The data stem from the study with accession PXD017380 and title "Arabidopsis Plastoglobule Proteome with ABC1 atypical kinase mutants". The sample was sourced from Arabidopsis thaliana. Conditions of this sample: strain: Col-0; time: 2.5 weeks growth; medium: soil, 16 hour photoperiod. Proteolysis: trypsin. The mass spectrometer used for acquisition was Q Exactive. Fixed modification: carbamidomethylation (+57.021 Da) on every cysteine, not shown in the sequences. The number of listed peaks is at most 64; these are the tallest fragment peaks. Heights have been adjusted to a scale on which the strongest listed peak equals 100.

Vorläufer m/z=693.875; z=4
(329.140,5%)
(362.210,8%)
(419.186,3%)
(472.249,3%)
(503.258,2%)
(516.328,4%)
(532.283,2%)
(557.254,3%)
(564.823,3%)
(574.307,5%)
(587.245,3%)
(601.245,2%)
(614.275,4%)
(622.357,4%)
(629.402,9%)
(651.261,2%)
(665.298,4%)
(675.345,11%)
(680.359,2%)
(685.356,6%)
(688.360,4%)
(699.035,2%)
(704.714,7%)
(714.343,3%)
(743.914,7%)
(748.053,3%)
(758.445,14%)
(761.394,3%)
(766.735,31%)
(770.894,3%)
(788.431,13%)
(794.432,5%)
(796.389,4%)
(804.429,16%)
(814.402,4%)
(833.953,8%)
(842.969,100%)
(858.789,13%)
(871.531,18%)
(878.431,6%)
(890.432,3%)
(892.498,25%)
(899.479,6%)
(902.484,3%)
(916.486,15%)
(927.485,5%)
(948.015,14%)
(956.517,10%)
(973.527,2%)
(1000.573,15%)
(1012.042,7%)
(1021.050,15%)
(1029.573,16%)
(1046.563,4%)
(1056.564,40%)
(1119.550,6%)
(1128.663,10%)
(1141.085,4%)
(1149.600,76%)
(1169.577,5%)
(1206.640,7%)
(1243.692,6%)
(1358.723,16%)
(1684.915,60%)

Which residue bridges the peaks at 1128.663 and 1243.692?
A residue mass of 115.027, that of aspartate (D), matches the observed gap of 115.029.

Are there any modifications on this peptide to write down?
Negative.

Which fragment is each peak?
b3: 362.210
y10^2+: 622.357
y5: 629.402
internal PTKDDK: 685.356
y18^3+: 704.714
y12^2+: 743.914
y6: 758.445
y20^3+: 766.735
y13^2+: 794.432
y21^3+: 804.429
b15-NH3^2+: 814.402
y14-H2O^2+: 833.953
y14^2+: 842.969
y22^3+: 858.789
y7: 871.531
y15^2+: 892.498
y16-NH3^2+: 948.015
y16^2+: 956.517
y8: 1000.573
y17-H2O^2+: 1012.042
y17^2+: 1021.050
y18^2+: 1056.564
y9: 1128.663
y20-NH3^2+: 1141.085
y20^2+: 1149.600
y10: 1243.692
y11: 1358.723
y14: 1684.915

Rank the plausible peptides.
VVYLGEAEQVPTKDDKELELEIVR
Conf.: 99%

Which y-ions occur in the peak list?
y5, y6, y7, y8, y9, y10, y11, y12, y13, y14, y15, y16, y17, y18, y20, y21 and y22.

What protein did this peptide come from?
Protein RETICULATA-RELATED 6, chloroplastic (RER6, Q8RWG3), residues 161 to 184 (not unique: other genes encoding it, 2).

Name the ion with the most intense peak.
Identity of m/z 842.969: y14^2+ - the last 14 residues (PTKDDKELELEIVR), charge 2+.

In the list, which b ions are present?
b3.